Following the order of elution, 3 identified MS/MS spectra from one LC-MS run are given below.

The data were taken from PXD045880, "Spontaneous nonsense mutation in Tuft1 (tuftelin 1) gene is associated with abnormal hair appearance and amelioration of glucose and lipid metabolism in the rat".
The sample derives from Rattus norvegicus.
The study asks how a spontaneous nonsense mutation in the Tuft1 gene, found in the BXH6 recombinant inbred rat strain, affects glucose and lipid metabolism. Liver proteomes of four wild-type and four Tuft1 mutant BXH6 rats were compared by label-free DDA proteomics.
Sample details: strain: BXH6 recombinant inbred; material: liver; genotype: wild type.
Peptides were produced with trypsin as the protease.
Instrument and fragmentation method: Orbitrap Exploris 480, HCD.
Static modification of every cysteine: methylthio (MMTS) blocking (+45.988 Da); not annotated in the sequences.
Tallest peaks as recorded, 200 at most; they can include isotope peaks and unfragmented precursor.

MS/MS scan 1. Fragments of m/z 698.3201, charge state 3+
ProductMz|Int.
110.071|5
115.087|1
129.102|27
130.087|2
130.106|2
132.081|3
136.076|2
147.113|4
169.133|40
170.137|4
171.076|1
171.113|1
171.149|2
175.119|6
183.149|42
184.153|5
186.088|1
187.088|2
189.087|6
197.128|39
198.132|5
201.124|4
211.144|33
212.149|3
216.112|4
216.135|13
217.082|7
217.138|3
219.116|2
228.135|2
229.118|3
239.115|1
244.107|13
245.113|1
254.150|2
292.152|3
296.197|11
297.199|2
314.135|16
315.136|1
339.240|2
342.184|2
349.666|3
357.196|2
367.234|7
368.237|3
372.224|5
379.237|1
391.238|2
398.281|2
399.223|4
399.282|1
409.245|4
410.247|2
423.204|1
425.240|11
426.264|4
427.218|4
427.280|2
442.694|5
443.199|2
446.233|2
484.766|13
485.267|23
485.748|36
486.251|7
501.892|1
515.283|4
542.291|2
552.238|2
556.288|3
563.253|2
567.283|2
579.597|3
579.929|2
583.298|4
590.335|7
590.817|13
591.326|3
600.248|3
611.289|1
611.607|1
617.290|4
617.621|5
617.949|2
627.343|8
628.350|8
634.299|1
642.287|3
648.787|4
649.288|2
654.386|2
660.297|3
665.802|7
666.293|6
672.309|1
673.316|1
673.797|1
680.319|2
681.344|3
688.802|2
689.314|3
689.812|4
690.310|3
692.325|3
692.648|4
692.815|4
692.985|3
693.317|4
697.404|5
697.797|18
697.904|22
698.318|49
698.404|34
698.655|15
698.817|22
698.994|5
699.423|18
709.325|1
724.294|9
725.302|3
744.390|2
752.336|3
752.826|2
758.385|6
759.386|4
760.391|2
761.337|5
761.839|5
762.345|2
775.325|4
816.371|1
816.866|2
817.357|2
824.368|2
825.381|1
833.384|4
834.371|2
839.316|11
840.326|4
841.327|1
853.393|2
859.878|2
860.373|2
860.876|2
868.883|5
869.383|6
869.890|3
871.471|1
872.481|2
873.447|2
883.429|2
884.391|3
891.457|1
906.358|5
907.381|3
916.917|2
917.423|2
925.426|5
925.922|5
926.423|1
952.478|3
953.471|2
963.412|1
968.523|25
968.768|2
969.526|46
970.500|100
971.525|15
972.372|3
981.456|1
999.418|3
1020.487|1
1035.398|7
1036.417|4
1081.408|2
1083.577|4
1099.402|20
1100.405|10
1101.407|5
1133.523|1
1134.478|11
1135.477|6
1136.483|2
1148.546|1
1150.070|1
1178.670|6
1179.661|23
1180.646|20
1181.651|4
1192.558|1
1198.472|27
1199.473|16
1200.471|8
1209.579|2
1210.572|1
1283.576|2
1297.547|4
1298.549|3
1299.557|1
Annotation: 175.12: y1; 446.23: y4; 583.30: y5; 292.15: y5(2+); 349.67: y6(2+); 884.39: y8; 442.69: y8(2+); 999.42: y9; 1283.58: y12; 642.29: y12(2+); 692.82: y13(2+); 761.34: y14(2+); 868.88: y16(2+); 579.60: y16(3+); 925.43: y17(2+); 617.29: y17(3+); 244.11: b2; 357.20: b3; 981.46: b9; 1209.58: b11; 824.37: b15(2+); 859.88: b16(2+); 680.32: y6-H2O; 752.34: y14-H2O(2+); 752.83: y14-NH3(2+); 816.37: y15-H2O(2+); 816.87: y15-NH3(2+); 916.92: y17-NH3(2+); 1192.56: b11-NH3; 689.31: b13-H2O(2+); 689.81: b13-NH3(2+); 216.11: a2; 692.33: precursor-H2O(3+); 692.65: precursor-NH3(3+); 698.32: precursor(3+); 110.07: immonium H; 245.11: b2 13C; 443.20: y8(2+) 13C; 579.93: y16(3+) 13C; 617.62: y17(3+) 13C; 690.31: b13-NH3(2+) 13C; 692.99: precursor-NH3(3+) 13C; 693.32: precursor-NH3(3+) 13C2; 698.66: precursor(3+) 13C; 698.99: precursor(3+) 13C2; 761.84: y14(2+) 13C; 762.35: y14(2+) 13C2; 860.37: b16(2+) 13C; 860.88: b16(2+) 13C2; 869.38: y16(2+) 13C; 869.89: y16(2+) 13C2; 917.42: y17-NH3(2+) 13C; 925.92: y17(2+) 13C; 926.42: y17(2+) 13C2
Best hit: GWLSQHTGNLDGEDHAAER
Estimated confidence: 0.90
Other possibilities: nothing close
Cleavages seen: 13 of 18 | Residues whose order the peaks leave open: G1-W2, S4-Q5, G8-N9, G12-E13, A17-E18
Likely interfering peptide: SKPIPIMPASPQK (2+, m/z 697.40): 147.11: y1; 216.14: b2; 372.22: y3; 758.39: y7; 871.47: y8; 968.52: y9; 1178.67: y11

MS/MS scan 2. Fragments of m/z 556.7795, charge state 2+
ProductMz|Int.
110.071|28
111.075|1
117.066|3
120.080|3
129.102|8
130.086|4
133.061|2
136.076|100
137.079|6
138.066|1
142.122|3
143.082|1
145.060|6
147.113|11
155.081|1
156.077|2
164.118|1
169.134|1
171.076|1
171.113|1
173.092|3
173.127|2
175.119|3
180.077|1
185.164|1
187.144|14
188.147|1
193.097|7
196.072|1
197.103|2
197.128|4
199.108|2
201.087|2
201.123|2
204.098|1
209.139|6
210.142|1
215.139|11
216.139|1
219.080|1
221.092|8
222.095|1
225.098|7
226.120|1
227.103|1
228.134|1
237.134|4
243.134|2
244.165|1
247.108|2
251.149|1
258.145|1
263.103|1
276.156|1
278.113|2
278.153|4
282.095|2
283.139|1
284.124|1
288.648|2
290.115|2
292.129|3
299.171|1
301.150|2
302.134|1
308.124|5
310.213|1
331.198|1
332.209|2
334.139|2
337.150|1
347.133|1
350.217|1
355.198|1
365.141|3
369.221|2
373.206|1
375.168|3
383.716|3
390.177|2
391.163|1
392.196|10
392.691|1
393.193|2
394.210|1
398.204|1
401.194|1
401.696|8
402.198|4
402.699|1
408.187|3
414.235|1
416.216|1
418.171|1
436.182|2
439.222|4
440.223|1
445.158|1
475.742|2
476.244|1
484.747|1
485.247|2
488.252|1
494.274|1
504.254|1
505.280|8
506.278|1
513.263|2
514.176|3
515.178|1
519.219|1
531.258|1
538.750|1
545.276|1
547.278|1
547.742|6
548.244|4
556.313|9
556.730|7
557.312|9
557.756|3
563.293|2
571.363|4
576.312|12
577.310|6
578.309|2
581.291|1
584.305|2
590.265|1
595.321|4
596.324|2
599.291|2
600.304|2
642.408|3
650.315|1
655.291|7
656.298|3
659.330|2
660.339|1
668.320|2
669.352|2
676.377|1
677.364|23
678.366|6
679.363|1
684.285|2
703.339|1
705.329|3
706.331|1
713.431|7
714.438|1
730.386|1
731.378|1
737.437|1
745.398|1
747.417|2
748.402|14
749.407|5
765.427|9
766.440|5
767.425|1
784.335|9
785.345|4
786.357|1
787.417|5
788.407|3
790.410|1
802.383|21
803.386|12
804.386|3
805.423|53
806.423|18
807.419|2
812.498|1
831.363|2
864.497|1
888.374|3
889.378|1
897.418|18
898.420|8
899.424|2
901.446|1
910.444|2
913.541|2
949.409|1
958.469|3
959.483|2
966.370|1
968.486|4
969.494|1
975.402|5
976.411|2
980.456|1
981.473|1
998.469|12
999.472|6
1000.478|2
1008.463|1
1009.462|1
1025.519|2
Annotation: 147.11: y1; 278.15: y2; 392.20: y3; 505.28: y4; 576.31: y5; 677.36: y6; 748.40: y7; 805.42: y8; 968.49: y9; 484.75: y9(2+); 145.06: b2; 308.12: b3; 365.14: b4; 436.18: b5; 129.10: y1-H2O; 130.09: y1-NH3; 375.17: y3-NH3; 488.25: y4-NH3; 730.39: y7-H2O; 731.38: y7-NH3; 787.42: y8-H2O; 394.21: y8-H2O(2+); 475.74: y9-H2O(2+); 504.25: y10-H2O(2+); 290.12: b3-H2O; 347.13: b4-H2O; 418.17: b5-H2O; 519.22: b6-H2O; 703.34: b8-H2O; 949.41: b10-NH3; 117.07: a2; 337.15: a4; 408.19: a5; 155.08: internal AT-H2O; 173.09: internal AT; 193.10: internal GY-CO; 221.09: internal GY; 228.13: internal LN; 278.11: internal GYG; 292.13: internal YGA; 299.17: internal ALN; 301.15: internal GATA; 136.08: immonium Y; 137.08: immonium Y 13C; 222.10: internal GY 13C; 476.24: y9-H2O(2+) 13C; 506.28: y4 13C; 577.31: y5 13C; 578.31: y5 13C2; 678.37: y6 13C; 749.41: y7 13C; 806.42: y8 13C; 807.42: y8 13C2; 969.49: y9 13C
Best hit: SGYGATALNMK
Estimated confidence: 0.90
Other possibilities: nothing close
Cleavages seen: 9 of 10 | Residues whose order the peaks leave open: S1-G2

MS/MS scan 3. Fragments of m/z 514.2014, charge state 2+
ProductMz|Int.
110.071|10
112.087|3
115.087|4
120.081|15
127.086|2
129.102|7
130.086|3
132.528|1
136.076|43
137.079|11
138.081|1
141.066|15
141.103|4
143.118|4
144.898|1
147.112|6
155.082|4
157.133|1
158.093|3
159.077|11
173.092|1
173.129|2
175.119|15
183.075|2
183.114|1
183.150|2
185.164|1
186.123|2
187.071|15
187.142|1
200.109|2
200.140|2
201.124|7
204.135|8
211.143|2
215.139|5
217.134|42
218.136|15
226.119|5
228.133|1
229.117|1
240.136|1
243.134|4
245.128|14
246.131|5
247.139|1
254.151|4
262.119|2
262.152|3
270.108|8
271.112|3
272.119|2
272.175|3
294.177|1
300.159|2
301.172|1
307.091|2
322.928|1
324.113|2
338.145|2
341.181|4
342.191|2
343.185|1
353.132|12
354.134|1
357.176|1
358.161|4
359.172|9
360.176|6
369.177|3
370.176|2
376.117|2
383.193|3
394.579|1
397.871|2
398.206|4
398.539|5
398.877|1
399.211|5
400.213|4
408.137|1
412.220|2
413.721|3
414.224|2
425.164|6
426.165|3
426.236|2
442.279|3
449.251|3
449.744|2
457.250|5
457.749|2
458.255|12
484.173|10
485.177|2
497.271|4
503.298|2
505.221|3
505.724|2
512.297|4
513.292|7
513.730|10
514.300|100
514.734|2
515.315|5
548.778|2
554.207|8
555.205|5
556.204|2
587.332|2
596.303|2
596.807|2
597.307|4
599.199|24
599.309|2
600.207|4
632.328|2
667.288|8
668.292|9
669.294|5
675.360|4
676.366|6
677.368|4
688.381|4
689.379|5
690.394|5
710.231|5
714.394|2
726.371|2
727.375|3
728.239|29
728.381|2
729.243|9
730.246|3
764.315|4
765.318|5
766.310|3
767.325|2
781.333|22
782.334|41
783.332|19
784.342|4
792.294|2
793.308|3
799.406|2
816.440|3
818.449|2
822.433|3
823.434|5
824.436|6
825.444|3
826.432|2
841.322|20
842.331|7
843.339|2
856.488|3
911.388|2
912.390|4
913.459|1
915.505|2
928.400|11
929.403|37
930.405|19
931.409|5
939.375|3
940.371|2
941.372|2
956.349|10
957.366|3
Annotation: 147.11: y1; 204.14: y2; 353.13: y3; 484.17: y4; 599.20: y5; 728.24: y6; 841.32: y7; 956.35: y8; 187.07: b2; 300.16: b3; 129.10: y1-H2O; 130.09: y1-NH3; 186.12: y2-H2O; 710.23: y6-H2O; 159.08: a2; 358.16: internal DLE; 376.12: internal EDM; 354.13: y3 13C; 485.18: y4 13C; 600.21: y5 13C; 729.24: y6 13C; 730.25: y6 13C2; 842.33: y7 13C; 843.34: y7 13C2
Best hit: ADLEDMCGK
Estimated confidence: 0.99
Other possibilities: nothing close
Cleavages seen: 8 of 8 | Residues whose order the peaks leave open: none